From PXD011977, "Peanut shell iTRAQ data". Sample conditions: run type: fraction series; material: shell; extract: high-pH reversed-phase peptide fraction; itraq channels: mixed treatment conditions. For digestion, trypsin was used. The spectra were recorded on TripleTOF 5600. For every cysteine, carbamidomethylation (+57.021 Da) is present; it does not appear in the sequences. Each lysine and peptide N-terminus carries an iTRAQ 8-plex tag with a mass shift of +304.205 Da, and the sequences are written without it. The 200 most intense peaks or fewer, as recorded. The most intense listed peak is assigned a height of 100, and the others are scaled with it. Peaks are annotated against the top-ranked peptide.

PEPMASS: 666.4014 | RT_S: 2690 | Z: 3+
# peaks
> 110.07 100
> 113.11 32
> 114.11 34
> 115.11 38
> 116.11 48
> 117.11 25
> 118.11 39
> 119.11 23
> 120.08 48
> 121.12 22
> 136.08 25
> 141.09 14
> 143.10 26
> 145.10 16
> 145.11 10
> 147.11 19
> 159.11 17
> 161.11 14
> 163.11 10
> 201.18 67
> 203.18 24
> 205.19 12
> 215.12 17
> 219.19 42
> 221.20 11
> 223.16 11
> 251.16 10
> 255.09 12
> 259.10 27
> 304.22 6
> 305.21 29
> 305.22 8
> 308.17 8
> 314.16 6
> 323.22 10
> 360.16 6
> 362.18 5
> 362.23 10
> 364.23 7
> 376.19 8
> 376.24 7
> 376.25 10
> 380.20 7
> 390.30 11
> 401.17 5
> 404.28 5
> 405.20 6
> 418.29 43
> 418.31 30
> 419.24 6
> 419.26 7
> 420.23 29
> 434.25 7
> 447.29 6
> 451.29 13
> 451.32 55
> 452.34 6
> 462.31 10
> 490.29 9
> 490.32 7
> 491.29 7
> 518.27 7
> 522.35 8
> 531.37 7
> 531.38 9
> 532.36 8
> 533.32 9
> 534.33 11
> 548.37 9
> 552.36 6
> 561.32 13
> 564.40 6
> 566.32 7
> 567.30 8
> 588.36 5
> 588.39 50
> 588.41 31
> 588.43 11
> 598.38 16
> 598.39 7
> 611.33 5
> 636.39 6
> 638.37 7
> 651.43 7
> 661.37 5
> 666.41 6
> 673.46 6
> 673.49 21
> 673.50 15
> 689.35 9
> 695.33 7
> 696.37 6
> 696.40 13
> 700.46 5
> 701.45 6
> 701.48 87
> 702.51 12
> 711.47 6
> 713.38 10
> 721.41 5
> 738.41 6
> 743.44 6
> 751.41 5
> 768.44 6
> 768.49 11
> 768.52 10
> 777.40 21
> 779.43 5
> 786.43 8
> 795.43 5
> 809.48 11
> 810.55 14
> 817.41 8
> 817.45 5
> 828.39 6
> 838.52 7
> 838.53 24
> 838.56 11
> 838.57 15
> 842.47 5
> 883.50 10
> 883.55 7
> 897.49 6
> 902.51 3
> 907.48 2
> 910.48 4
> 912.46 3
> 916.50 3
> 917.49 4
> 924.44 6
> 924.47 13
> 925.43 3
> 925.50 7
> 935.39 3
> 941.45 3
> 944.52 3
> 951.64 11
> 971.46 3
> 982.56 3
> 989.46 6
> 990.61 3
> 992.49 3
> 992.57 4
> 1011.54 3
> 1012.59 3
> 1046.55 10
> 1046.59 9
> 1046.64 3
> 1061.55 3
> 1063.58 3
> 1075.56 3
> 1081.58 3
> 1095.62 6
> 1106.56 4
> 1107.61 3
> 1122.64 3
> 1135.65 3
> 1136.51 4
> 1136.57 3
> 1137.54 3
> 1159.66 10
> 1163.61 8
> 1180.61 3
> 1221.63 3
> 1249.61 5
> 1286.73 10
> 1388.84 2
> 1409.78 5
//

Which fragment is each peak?
y1 451.32
y2 598.39
y3 711.47
y4 768.49
y6 1046.59
y7 1159.66
b2 531.38
b3 588.41
b4 701.48
b5 838.53
b6 951.64
b9 1286.73
y4-NH3 2+ 376.24
y9-H2O 2+ 696.40
a1 390.30
a4 673.49
a5 810.55
parent 3+ 666.41
internal LHL 364.23
immonium H 110.07
immonium Y 136.08
reporter 113.11
reporter 114.11
reporter 115.11
reporter 116.11
reporter 117.11
reporter 118.11
reporter 119.11
reporter 121.12

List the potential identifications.
LIGLHLYDGLFK
Probability: 0.99

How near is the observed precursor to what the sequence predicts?
The computed m/z is 666.4063; the error is therefore -7.4 ppm.